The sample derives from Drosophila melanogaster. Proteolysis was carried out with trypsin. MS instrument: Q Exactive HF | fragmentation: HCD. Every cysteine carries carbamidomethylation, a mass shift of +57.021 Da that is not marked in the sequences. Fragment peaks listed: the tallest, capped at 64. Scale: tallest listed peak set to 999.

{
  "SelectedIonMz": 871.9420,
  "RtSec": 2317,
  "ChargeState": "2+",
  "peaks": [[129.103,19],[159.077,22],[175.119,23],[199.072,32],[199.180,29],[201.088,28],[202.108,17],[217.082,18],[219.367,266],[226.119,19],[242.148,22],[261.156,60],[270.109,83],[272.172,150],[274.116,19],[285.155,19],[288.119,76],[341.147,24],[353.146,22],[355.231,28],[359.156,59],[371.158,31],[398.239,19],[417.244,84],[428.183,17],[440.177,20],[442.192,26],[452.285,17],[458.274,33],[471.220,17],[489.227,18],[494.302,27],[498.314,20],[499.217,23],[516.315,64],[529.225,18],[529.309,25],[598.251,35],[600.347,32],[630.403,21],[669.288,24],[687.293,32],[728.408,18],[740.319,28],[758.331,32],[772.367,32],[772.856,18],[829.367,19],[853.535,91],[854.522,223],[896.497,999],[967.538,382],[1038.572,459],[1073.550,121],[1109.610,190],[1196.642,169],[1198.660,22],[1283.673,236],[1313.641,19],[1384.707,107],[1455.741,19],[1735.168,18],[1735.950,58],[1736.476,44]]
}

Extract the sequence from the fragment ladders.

From precursor m/z 871.9420 and charge 2+, the neutral mass comes to 1741.869 Da.

We read the y series from the C-terminus, starting from water plus a proton (19.018):
y1 175.119: +156.101 = R
y2 272.172: +97.053 = P
y4 458.274: +186.102 = a gap, perhaps S + V
y5 529.309: +71.035 = A
y6 600.347: +71.038 = A
y7 728.408: +128.061 = Q
y9 896.497: +168.089 = a gap, perhaps A + P
y10 967.538: +71.041 = A
y11 1038.572: +71.034 = A
y12 1109.610: +71.038 = A
y13 1196.642: +87.032 = S
y14 1283.673: +87.031 = S
y15 1384.707: +101.034 = T
y16 1455.741: +71.034 = A
What is left from the last y ion to MH+: 287.14 = a gap, perhaps M + R, or T + W

The b ladder begins at 1.007 (a proton) and is read from the N-terminus:
b2 159.077: +158.070 = a gap, perhaps A + S, or G + T
b3 288.119: +129.042 = E
b4 359.156: +71.037 = A

Result: (158.070 Da)EATSSAAA(168.089 Da)QAA(186.102 Da)PR, incomplete where a mass is shown.

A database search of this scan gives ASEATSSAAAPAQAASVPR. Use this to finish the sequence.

AS accounts for the 158.070 gap (calc. 158.069).
PA accounts for the 168.089 gap (calc. 168.090).
SV accounts for the 186.102 gap (calc. 186.100).
Peptide mass: 1741.859 Da (calculated).

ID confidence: high
Peaks accounted for:
175.119	y(1)+
272.172	y(2)+
458.274	y(4)+
529.309	y(5)+
600.347	y(6)+
728.408	y(7)+
896.497	y(9)+
967.538	y(10)+
1038.572	y(11)+
1109.610	y(12)+
1196.642	y(13)+
1283.673	y(14)+
1384.707	y(15)+
1455.741	y(16)+
159.077	b(2)+
288.119	b(3)+
359.156	b(4)+
270.109	b(3)-H2O+
341.147	b(4)-H2O+
442.192	b(5)-H2O+
529.225	b(6)-H2O+
687.293	b(8)-H2O+
758.331	b(9)-H2O+
829.367	b(10)-H2O+
199.072	internal SE-H2O
201.088	internal EA
217.082	internal SE